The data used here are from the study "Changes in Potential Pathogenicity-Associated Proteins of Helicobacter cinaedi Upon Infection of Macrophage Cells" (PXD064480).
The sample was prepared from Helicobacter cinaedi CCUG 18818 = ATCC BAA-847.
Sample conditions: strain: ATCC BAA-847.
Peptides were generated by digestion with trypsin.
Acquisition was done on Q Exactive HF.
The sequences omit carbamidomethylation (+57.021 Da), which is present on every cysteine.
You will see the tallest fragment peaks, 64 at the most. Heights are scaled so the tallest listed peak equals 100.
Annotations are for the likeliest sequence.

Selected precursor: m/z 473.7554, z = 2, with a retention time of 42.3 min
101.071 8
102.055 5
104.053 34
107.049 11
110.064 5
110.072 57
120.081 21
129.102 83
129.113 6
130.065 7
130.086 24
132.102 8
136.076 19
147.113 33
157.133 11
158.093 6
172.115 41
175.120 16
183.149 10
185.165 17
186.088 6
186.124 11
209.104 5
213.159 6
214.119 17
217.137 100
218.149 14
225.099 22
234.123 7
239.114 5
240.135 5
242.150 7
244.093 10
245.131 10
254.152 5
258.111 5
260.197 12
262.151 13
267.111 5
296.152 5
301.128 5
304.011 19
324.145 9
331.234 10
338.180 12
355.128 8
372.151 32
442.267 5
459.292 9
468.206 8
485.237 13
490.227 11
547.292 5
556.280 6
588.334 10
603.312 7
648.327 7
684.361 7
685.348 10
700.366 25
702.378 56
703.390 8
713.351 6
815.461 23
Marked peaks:
147.11	y1+ +K
218.15	y2+ +A
331.23	y3+ +I
459.29	y4+ +Q
588.33	y5+ +E
702.38	y6+ +N
815.46	y7+ +L
245.13	b2+ +ML
129.10	y1-H2O+
130.09	y1-NH3+
442.27	y4-NH3+
684.36	y6-H2O+
685.35	y6-NH3+
217.14	a2+
372.15	internal NEQ
485.24	internal LNEQ
101.07	Q immonium
102.06	E immonium
104.05	M immonium
Plausible peptides:
#1 MLNEQIAK [high]
Calculated monoisotopic mass: 945.4954 Da | Error: +0.9 ppm | Matched intensity: 49% | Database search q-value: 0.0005 | Protein match: Ferritin (ftnA, A0AAI8QI55) | Protein's organism: Helicobacter cinaedi | Order not shown by the fragments: none